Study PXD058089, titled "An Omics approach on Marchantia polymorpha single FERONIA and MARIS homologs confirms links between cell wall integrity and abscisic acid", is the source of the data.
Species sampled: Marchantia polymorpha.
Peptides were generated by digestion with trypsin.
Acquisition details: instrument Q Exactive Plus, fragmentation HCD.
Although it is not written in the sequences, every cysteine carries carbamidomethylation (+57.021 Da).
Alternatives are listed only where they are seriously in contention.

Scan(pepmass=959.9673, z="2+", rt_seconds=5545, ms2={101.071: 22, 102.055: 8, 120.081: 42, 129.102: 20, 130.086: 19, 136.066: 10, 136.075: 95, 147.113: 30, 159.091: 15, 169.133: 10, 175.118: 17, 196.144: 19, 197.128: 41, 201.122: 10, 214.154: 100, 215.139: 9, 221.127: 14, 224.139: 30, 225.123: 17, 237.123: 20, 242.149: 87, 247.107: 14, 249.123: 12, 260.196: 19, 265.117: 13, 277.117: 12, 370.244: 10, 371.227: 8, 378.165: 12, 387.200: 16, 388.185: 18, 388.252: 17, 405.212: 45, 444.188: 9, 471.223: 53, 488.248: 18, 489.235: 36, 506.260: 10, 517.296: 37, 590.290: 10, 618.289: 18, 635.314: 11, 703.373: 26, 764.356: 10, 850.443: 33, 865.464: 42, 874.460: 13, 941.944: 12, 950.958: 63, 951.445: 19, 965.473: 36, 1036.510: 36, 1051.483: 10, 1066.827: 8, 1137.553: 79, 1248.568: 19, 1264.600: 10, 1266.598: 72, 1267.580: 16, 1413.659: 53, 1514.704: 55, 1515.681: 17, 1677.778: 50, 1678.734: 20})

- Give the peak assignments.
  {"101.07": "a_1", "102.06": "E immonium", "120.08": "F immonium", "129.10": "y_1-18", "130.09": "y_1-17", "136.08": "Y immonium", "147.11": "y_1", "159.09": "W immonium", "214.15": "a_2", "221.13": "int. TF-28", "224.14": "b_2-18", "225.12": "b_2-17", "237.12": "int. YT-28", "242.15": "b_2", "247.11": "int. YT-18", "249.12": "int. TF", "260.20": "y_2", "265.12": "int. YT", "277.12": "int. FE", "370.24": "y_3-18", "371.23": "y_3-17", "378.17": "int. TFE", "387.20": "b_3-18", "388.19": "b_3-17", "388.25": "y_3", "405.21": "b_3", "444.19": "int. WEQ", "488.25": "b_4-18", "489.24": "b_4-17", "506.26": "b_4", "517.30": "y_4", "635.31": "b_5-18", "703.37": "y_5", "764.36": "b_6-18", "850.44": "y_6", "950.96": "precursor-18(2+)", "951.45": "precursor-17(2+)", "965.47": "y_7", "1036.51": "y_8", "1137.55": "y_9", "1266.60": "y_10", "1413.66": "y_11", "1514.70": "y_12", "1677.78": "y_13"}

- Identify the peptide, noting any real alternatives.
  QLYTFETADFWEQIK
Confidence: 99%

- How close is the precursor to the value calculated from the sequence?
  From the calculated m/z, 959.9647, an error of +2.7 ppm follows.

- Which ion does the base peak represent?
  You are looking at a_2 at m/z 214.154, which corresponds to the first 2 residues (QL), charge 1+, minus CO.

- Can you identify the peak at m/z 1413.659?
  For m/z 1413.659, the assignment is y_11: the last 11 residues (FETADFWEQIK), charge 1+.